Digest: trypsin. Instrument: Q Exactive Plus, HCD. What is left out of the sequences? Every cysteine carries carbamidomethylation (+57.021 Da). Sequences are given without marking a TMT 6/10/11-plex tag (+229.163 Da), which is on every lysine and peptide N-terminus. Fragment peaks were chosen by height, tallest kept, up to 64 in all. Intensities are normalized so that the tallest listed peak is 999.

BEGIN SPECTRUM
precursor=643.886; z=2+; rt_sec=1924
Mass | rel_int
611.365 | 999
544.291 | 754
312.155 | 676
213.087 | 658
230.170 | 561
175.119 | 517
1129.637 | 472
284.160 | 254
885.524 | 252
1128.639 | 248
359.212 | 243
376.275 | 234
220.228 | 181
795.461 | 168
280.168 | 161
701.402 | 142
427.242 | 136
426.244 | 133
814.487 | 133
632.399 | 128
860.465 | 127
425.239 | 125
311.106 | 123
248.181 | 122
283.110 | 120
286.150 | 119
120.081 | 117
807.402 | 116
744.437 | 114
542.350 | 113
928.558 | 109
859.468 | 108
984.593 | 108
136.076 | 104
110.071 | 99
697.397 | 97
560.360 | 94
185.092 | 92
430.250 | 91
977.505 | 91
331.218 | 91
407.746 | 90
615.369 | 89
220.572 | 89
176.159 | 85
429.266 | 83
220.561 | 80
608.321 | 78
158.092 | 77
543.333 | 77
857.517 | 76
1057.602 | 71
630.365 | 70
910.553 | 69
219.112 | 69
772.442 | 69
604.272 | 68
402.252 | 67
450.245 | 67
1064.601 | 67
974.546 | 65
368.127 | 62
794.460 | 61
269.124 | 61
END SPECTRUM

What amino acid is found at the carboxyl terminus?
R (arginine).

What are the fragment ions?
y1 +R (175.119), y7 (744.437), y8 +L (857.517), y8²⁺ (429.266), y9 +A (928.558), b1 +E (359.212), b2 +A (430.250), b3 +L (543.333), b4 +S (630.365), b5 +A (701.402), b6 +L (814.487), b7 +A (885.524), b8 +V (984.593), y1-NH3 (158.092), y2-NH3 (286.150), y9-H2O (910.553), a1 (331.218), cleaved tag (230.170)

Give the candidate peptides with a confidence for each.
  EALSALAVQR (prob. 99%)

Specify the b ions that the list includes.
b1, b2, b3, b4, b5, b6, b7 and b8.